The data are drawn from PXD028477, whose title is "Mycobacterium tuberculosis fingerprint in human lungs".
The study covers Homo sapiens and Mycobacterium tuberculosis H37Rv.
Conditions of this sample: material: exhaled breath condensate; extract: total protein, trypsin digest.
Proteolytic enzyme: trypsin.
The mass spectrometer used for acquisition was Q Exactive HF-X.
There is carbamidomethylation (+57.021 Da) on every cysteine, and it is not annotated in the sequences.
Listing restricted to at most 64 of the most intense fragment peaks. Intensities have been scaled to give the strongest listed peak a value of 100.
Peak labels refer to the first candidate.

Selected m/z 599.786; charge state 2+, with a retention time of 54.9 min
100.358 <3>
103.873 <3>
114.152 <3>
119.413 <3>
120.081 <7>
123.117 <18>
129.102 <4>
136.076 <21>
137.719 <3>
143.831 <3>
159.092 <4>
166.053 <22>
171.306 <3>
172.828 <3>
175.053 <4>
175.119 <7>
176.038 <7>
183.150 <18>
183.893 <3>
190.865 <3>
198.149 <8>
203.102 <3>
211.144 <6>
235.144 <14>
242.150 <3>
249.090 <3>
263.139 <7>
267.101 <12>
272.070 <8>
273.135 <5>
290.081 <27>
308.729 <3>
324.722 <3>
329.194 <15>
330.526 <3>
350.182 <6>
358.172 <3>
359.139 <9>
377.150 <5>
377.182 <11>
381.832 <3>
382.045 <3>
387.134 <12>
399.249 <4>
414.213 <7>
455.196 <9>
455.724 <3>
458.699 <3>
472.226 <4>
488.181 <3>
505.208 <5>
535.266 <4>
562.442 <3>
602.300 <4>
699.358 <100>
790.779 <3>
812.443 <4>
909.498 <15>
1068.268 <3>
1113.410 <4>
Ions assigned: 159.092 -> imm. W; 175.119 -> y1; 176.038 -> b1; 183.150 -> internal-PI-CO; 211.144 -> internal-PI; 272.070 -> b2-H2O; 290.081 -> b2; 329.194 -> y3; 350.182 -> y6++; 359.139 -> a3; 387.134 -> b3; 602.300 -> y5; 699.358 -> y6; 812.443 -> y7; 909.498 -> y8
Proposed peptide: [Formyl]-M[Oxidation]NPIPSWPGR
Certainty: very likely, 90%
Close rivals: nothing close
PTMs: formylation on the N-terminus and oxidation on M1
Chemical formula: C53H79N15O15S
Monoisotopic mass: 1197.5601 Da
Explained intensity: 49%
Cleavages seen: 7 of 9
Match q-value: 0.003
Precursor neutral mass: 1197.557 Da
Order taken from the database: S6-W7, P8-G9